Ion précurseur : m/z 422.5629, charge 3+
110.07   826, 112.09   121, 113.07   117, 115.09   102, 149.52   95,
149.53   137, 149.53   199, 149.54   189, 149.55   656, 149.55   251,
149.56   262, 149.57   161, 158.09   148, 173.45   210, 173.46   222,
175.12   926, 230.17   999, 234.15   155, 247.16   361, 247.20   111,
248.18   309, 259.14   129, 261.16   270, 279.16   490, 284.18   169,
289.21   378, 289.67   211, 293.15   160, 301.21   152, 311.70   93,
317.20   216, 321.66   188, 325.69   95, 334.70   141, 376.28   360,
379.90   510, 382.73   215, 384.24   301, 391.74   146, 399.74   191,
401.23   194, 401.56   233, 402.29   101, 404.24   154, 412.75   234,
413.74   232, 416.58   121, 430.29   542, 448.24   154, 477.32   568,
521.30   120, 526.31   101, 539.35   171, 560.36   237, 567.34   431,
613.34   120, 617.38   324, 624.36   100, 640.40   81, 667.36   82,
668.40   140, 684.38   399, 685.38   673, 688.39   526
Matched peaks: 230.17 = tag ion; 110.07 = immonium H; 477.32 = y2; 376.28 = y1; 617.38 = y4-CH4SO; 384.24 = b2-CH4SO; 560.36 = y3-CH4SO; 401.56 = precursor-CH4SO(3+) iso1; 401.23 = precursor-CH4SO(3+); 321.66 = b4(2+); 293.15 = b3(2+); 448.24 = b2; 301.21 = b1; 521.30 = b3-CH4SO; 624.36 = y3
Best candidate: [+229.1629]-AM[+15.9949]HGM[+15.9949]TK[+229.1629] (90%)
PTMs: a TMT 6/10/11-plex tag on the N-terminus, oxidation on M2, oxidation on M5 and a TMT 6/10/11-plex tag on K7
Theoretical neutral mass: 1264.6674 Da
Precursor mass error: -0.4 ppm
Matched intensity: 29%
Bond coverage: 6 of 6
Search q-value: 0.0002
Source protein: Probable bifunctional dTTP/UTP pyrophosphatase/methyltransferase protein (ASMTL, O95671)
Taxon: Homo sapiens

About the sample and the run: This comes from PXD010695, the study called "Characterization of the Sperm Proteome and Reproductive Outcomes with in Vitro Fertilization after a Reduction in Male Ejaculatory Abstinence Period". Sample from Homo sapiens. Protease for the digest: trypsin. Acquisition: HCD on Orbitrap Fusion.